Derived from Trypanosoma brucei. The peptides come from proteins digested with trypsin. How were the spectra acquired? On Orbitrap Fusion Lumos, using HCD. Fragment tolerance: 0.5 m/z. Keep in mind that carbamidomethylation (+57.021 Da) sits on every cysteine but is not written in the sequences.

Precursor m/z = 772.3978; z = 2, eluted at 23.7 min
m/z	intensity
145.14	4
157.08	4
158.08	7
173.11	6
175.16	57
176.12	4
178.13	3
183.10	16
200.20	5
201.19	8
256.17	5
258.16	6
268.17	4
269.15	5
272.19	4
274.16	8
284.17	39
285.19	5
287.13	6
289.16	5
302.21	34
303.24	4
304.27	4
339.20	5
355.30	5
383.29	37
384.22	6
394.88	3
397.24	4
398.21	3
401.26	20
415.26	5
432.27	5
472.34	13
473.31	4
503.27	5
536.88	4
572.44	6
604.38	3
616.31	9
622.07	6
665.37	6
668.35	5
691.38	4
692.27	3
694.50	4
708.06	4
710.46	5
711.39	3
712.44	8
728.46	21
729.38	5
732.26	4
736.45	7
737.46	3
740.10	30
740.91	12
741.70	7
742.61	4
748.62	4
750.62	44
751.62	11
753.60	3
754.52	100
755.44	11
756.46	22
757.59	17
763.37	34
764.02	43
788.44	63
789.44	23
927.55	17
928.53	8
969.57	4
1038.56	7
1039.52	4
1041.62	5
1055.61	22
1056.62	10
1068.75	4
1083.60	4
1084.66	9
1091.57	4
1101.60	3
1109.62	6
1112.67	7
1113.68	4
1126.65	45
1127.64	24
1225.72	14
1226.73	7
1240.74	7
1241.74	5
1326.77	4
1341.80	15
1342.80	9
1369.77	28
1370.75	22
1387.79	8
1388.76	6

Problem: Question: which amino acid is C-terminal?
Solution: R, arginine.

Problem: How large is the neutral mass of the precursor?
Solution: 1542.781 Da, from (m/z − 1.00728) × 2.

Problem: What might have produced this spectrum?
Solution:
- (+42.01)-SATVAQRPSTAQER: 99%

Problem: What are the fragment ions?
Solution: 157.08 is y1-H2O, 158.08 is y1-NH3, 173.11 is a2, 175.16 is y1, 183.10 is b2-H2O, 201.19 is b2, 274.16 is a3, 284.17 is b3-H2O, 287.13 is y2-NH3, 302.21 is b3, 304.27 is y2, 383.29 is b4-H2O, 384.22 is b4-H2O iso1, 401.26 is b4, 415.26 is y3-NH3, 432.27 is y3, 472.34 is b5, 473.31 is b5 iso1, 503.27 is y4, 536.88 is y9++, 604.38 is y5, 691.38 is y6, 728.46 is a7, 756.46 is b7, 763.37 is prec-H2O++, 788.44 is y7, 789.44 is y7 iso1, 927.55 is y8-NH3, 928.53 is y8-NH3 iso1, 1041.62 is b10, 1055.61 is y9-NH3, 1056.62 is y9-NH3 iso1, 1084.66 is a11, 1112.67 is b11, 1113.68 is b11 iso1, 1126.65 is y10-NH3, 1127.64 is y10-NH3 iso1, 1225.72 is y11-NH3, 1226.73 is y11-NH3 iso1, 1240.74 is b12, 1241.74 is b12 iso1, 1326.77 is y12-NH3, 1369.77 is b13, 1370.75 is b13 iso1